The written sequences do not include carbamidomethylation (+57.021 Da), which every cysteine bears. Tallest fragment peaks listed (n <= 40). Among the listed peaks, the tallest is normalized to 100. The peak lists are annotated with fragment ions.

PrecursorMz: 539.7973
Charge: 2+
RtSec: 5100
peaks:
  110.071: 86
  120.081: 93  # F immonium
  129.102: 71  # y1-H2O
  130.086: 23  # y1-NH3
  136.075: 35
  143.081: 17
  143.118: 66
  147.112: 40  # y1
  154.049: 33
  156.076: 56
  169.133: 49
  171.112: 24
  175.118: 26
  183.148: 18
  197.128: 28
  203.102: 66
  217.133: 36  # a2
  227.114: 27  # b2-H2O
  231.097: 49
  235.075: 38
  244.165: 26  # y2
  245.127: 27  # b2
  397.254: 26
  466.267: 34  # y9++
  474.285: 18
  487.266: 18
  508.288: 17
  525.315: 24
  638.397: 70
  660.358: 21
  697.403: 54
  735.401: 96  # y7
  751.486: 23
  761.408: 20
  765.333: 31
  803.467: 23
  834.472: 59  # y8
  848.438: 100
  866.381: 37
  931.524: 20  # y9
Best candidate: FPVSFVASPK
Confidence: 99%
Mods: none | Molecular formula: C53H79N11O13 | Share of listed intensity explained: 34% | Cleavages seen: 5 of 9 | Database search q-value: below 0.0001 | Measured neutral mass: 1077.580 Da | Residues the ladder does not order: S4-S8

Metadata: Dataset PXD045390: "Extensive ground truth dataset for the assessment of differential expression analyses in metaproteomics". The digestion used trypsin. The instrument was Orbitrap Exploris 480, and the fragmentation method was HCD.